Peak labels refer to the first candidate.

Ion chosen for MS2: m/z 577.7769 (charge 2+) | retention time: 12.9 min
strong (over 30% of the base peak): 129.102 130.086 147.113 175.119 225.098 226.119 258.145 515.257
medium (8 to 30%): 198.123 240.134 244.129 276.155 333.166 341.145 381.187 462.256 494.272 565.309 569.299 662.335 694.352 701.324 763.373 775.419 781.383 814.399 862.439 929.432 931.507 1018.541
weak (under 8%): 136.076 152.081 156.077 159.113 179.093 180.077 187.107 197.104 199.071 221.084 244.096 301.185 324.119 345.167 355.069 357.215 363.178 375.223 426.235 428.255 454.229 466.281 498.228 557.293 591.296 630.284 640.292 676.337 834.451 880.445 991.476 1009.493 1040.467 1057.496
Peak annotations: 175.119 -> y1 +R, 515.257 -> y4 +PQD, 630.284 -> y5 +D, 701.324 -> y6 +A, 814.399 -> y7 +L, 929.432 -> y8 +D, 1057.496 -> y9 +Q, 226.119 -> b2 +PQ, 341.145 -> b3 +D, 454.229 -> b4 +L, 640.292 -> b6 +AD, 498.228 -> y4-NH3, 1040.467 -> y9-NH3, 324.119 -> b3-NH3, 198.123 -> a2, 426.235 -> a4
Proposed sequence: PQDLADPQDR
How sure: firm
Precursor mass error: +2.5 ppm
Matched intensity: 31%
Bonds covered: 7 of 9
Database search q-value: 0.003
Protein match: Germ cell nuclear acidic protein (Gcna, A0A1D9BZF0)
Protein positions: 437-446
Organism: Mus musculus
Neutral mass: 1153.539 Da
Specificity: one end was not made by the enzyme
Residues whose order the peaks leave open: P7-D9

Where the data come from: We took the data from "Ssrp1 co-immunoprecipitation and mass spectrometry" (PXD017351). In terms of species, the sample is from Mus musculus. The sample: strain: E14 embryonic stem cells; material: cells; treatment: bait: 3HA-Ssrp1; extract: anti-HA immunoprecipitation. Protease used: trypsin. Peptides were fragmented with HCD and the spectra were recorded on Q Exactive.